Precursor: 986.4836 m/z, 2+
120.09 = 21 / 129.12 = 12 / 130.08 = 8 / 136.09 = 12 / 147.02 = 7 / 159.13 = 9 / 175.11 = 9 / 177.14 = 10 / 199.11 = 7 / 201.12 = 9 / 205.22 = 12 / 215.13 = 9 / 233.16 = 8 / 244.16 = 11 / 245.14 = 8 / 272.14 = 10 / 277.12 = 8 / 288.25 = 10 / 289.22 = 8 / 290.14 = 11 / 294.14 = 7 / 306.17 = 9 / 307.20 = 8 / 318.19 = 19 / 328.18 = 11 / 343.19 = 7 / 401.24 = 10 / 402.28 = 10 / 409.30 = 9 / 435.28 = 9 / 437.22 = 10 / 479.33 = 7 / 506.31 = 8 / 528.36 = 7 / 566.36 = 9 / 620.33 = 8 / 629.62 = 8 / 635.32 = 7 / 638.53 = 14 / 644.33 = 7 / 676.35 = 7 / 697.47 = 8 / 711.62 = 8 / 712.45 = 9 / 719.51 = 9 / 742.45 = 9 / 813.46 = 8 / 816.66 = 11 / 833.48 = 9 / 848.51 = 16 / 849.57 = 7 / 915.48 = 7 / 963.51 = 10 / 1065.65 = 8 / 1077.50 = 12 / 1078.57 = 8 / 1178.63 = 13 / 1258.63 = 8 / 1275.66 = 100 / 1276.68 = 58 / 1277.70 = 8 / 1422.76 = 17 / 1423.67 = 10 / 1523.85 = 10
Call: GFIMTFPTNDEVNFALR
Est. probability: 99%
Modified residues: none | Chemical formula: C90H134N22O26S | Calculated monoisotopic mass: 1970.9560 Da | Mass error: -1.7 ppm | Matched intensity: 54% | Bonds covered: 14 of 16 | From protein: Tyrosinase (A0A913XBD1) | Position in protein: 323-339
Assigned peaks: Imm-F = 120.09; y1 = 175.11; a2 = 177.14; b2 = 205.22; y2 = 288.25; a3 = 290.14; b3 = 318.19; y4 = 506.31; y5 = 620.33; y11^2 = 638.53; b6 = 697.47; y6 = 719.51; y7 = 848.51; y7 isotope = 849.57; y8 = 963.51; y9 = 1077.50; y9 isotope = 1078.57; y10 = 1178.63; y11-NH3 = 1258.63; y11 = 1275.66; y11 isotope = 1276.68; y12 = 1422.76; y12 isotope = 1423.67; y13 = 1523.85

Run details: Species: Exaiptasia diaphana. Recorded for this sample: material: host tissue fraction (symbionts removed). Proteins were subjected to digestion with trypsin. MS/MS on Orbitrap Fusion Lumos, fragmentation by HCD. MS2 resolution: low (0.5 m/z tolerance).